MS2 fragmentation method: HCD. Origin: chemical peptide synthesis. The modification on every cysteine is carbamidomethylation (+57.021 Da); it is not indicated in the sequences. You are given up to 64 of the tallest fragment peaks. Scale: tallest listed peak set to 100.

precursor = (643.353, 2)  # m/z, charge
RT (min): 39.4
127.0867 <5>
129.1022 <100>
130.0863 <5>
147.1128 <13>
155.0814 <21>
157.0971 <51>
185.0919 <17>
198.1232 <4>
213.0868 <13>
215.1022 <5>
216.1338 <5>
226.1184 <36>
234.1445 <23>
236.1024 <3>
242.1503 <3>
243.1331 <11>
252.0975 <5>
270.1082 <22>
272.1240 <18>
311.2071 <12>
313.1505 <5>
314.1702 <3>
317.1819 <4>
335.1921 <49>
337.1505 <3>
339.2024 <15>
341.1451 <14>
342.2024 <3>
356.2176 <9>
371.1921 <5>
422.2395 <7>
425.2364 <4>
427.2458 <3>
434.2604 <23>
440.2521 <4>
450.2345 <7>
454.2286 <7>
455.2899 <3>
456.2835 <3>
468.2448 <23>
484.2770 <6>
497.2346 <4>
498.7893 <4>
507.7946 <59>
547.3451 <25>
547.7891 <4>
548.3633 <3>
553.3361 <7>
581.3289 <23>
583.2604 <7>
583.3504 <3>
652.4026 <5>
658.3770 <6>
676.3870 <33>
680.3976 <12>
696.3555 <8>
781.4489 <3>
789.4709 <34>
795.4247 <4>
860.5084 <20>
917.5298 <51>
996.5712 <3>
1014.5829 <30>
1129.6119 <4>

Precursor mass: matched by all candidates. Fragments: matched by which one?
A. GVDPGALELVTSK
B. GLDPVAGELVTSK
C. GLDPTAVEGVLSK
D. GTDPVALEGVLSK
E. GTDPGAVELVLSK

Candidate A. Matched b and y ions by option: 15 for A, 6 for B, 2 for C, 2 for D and 2 for E.

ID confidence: very high
Annotated peaks: internal-PG-CO = 127.0867; a2 = 129.1022; y1-NH3 = 130.0863; y1 = 147.1128; internal-PG = 155.0814; b2 = 157.0971; internal-DP-CO = 185.0919; internal-DP = 213.0868; internal-VD = 215.1022; y2-H2O = 216.1338; internal-PGA = 226.1184; y2 = 234.1445; internal-GAL = 242.1503; internal-LE = 243.1331; internal-DPG = 270.1082; b3 = 272.1240; internal-ALE = 314.1702; y3-H2O = 317.1819; y3 = 335.1921; internal-PGAL = 339.2024; internal-DPGA = 341.1451; internal-ELV = 342.2024; internal-LEL = 356.2176; internal-GALE = 371.1921; y4 = 434.2604; internal-LELV = 455.2899; internal-PGALE = 468.2448; b6 = 497.2346; y10-H2O++ = 498.7893; y10++ = 507.7946; y5 = 547.3451; internal-PGALEL = 581.3289; y6-H2O = 658.3770; y6 = 676.3870; y7 = 789.4709; y8 = 860.5084; y9 = 917.5298; y10-H2O = 996.5712; y10 = 1014.5829; y11 = 1129.6119